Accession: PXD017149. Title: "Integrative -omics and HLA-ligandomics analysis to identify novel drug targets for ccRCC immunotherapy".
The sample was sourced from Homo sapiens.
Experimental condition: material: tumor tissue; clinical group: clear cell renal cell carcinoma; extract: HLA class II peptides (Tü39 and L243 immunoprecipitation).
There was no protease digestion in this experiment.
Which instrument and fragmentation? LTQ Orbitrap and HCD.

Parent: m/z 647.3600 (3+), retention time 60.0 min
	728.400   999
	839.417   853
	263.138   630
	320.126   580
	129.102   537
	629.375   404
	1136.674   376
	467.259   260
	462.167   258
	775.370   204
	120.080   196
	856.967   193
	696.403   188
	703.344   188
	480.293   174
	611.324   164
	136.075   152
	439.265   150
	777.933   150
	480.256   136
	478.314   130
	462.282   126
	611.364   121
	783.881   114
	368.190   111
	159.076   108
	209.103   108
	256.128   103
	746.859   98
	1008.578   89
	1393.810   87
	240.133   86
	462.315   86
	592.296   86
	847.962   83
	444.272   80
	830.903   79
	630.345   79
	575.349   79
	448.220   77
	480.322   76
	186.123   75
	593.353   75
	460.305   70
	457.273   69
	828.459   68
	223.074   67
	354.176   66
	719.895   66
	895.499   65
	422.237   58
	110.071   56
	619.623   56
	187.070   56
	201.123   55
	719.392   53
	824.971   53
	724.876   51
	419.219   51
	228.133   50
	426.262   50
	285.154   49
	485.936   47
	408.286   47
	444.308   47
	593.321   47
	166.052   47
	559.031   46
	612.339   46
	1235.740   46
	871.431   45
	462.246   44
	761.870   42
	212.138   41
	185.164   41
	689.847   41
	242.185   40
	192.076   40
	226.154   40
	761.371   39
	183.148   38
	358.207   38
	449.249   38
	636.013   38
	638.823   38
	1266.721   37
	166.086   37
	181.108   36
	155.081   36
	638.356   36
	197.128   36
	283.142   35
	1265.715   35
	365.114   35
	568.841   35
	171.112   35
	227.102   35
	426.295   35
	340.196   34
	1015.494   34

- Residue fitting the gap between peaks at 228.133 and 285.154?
  They sit 57.021 apart, and that matches glycine (G) (residue mass 57.021).

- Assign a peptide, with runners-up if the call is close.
  GGIGTVPVGRVETGVLKPGM[Oxidation], 99%

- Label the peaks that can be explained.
  159.076 is y2-CH4SO, 166.052 is y1, 223.074 is y2, 228.133 is b3, 256.128 is y3-CH4SO, 285.154 is b4, 320.126 is y3, 368.190 is b5-H2O, 448.220 is y4, 467.259 is b6-H2O, 593.321 is y11-NH3²⁺, 612.339 is b13²⁺, 630.345 is y12²⁺, 638.356 is internal-PVGRVE, 696.403 is y14-CH4SO²⁺, 719.392 is y14-H2O²⁺, 719.895 is y14-H2O²⁺ M+1, 728.400 is y14²⁺, 777.933 is y15²⁺, 824.971 is y17-CH4SO²⁺, 828.459 is y16²⁺, 847.962 is y17-H2O²⁺, 856.967 is y17²⁺

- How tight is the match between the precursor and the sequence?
  A theoretical m/z of 647.3593 puts the error at +1.1 ppm.

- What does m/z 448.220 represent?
  m/z 448.220 is y4: the last 4 residues (KPGM), charge 1+.

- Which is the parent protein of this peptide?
  Elongation factor 1-alpha 1 (EEF1A1, P68104), residues 257 to 276 (shared; other genes: 1).

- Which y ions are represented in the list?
  y1, y2, y3, y4, y12, y14, y15, y16 and y17.